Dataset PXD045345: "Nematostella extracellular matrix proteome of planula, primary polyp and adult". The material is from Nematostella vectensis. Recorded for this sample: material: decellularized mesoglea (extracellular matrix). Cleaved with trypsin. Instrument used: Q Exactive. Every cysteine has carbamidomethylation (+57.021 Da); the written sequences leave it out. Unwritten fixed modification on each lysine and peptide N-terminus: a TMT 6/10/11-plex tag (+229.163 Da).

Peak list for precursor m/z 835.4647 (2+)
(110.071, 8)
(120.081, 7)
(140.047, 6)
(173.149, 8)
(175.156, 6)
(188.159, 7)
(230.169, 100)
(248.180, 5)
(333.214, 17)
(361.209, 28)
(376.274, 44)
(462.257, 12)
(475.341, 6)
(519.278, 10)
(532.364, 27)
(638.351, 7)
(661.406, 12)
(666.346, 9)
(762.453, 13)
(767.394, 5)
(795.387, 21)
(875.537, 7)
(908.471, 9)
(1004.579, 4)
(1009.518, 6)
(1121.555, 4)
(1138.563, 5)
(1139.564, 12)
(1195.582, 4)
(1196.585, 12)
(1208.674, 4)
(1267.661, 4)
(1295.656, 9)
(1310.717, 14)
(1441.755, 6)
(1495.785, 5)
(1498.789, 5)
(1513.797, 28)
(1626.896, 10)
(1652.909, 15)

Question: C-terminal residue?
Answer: K (lysine).

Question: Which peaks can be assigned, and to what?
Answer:
376.274	y1
475.341	y2
532.364	y3
661.406	y4
762.453	y5
875.537	y6
1004.579	y7
1208.674	y9
361.209	b1
462.257	b2
519.278	b3
666.346	b4
795.387	b5
908.471	b6
1009.518	b7
1138.563	b8
1195.582	b9
333.214	a1
638.351	a4
767.394	a5
120.081	F immonium
230.169	cleaved tag

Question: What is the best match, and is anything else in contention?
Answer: MTGFELTEGVK, 99%

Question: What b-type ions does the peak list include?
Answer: b1, b2, b3, b4, b5, b6, b7, b8 and b9.

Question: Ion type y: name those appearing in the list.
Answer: y1, y2, y3, y4, y5, y6, y7 and y9.